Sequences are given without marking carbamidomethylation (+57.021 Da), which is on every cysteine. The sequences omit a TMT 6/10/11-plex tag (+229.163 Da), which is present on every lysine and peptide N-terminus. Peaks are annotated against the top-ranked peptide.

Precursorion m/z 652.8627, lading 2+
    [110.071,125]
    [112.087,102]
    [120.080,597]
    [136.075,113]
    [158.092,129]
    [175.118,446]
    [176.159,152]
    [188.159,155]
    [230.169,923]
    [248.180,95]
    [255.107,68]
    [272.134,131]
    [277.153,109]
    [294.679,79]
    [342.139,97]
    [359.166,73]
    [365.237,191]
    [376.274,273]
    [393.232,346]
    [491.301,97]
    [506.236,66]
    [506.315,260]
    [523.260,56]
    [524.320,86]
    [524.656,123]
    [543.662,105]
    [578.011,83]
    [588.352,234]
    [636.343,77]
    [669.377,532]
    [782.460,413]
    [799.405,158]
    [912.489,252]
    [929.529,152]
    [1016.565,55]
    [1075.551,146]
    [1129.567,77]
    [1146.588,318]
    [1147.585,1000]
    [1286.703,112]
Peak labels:
immonium R-NH3: 112.09
immonium F: 120.08
immonium Y: 136.08
y1-NH3: 158.09
y1: 175.12
tag ion: 230.17
y2-NH3: 272.13
internal LY: 277.15
y3-NH3: 359.17
a1: 365.24
b1: 393.23
y4-NH3: 506.24
b2: 506.32
y4: 523.26
y5: 636.34
b3: 669.38
b4: 782.46
y6: 799.41
y7: 912.49
b5: 929.53
b6: 1016.57
Shortlist:
* YLYLFSNR	very strong, 99%
PTMs: only the fixed ones
Calculated mass: 1303.7128 Da
Explained intensity: 60%
Bond coverage: 7 of 7
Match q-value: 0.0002
Protein match: Cell adhesion molecule-related/down-regulated by oncogenes (V9GVF2)
Organism: Nematostella vectensis
Neutral mass: 1303.711 Da
Residues the ladder does not order: none

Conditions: The material is from Nematostella vectensis. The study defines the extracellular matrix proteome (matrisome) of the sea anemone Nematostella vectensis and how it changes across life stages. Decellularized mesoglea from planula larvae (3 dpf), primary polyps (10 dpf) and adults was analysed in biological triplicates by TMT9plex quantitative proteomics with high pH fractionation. Sample details: material: decellularized mesoglea (extracellular matrix). enzyme=trypsin. Spectra from Q Exactive.